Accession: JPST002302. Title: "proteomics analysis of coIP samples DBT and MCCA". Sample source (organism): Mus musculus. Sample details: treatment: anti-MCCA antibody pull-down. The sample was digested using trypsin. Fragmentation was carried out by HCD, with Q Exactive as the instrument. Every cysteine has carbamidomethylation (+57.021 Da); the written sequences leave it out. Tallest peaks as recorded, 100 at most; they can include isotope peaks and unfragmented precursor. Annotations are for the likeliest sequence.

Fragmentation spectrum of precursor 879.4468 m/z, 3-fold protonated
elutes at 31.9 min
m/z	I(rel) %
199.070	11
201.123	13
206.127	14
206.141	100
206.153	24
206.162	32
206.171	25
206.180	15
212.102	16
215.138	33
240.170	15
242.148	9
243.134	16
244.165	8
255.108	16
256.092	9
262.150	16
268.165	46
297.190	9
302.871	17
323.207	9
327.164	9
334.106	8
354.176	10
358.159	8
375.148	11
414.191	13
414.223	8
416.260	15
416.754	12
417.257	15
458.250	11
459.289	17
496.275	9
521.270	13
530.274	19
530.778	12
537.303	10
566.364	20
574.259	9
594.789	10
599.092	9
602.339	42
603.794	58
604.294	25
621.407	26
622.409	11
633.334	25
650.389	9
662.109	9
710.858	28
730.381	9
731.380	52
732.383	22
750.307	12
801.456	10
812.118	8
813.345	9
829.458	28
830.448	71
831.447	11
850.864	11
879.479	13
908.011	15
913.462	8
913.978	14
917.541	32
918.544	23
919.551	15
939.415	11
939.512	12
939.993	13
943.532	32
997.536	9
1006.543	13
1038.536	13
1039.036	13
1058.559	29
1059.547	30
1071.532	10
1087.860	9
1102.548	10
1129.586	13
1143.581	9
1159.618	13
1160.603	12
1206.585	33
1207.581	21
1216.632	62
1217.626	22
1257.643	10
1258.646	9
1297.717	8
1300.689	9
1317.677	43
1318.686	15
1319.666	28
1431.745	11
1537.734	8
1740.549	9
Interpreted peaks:
mz,ion
416.260,y3
602.339,y4
731.380,y5
830.448,y6
943.532,y7
1058.559,y8
1159.618,y9
1216.632,y10
1317.677,y11
268.165,b2
496.275,b4
633.334,b5
730.381,b6
829.458,b7
1059.547,b9
530.274,b9++
1206.585,b10
603.794,b10++
1319.666,b11
710.858,b12++
521.270,b9-H2O++
594.789,b10-H2O++
240.170,a2
801.456,a7
201.123,internal VT
215.138,internal IT
242.148,internal QL
375.148,internal TGTD
530.778,b9++ isotope
604.294,b10++ isotope
732.383,y5 isotope
831.447,y6 isotope
1207.581,b10 isotope
1217.626,y10 isotope
1318.686,y11 isotope
Top candidate: (+26.02)-LQVEHPVTEM(+15.99)ITGTDLVEWQLR
Posterior probability: 75%
Observed mass: 2635.319 Da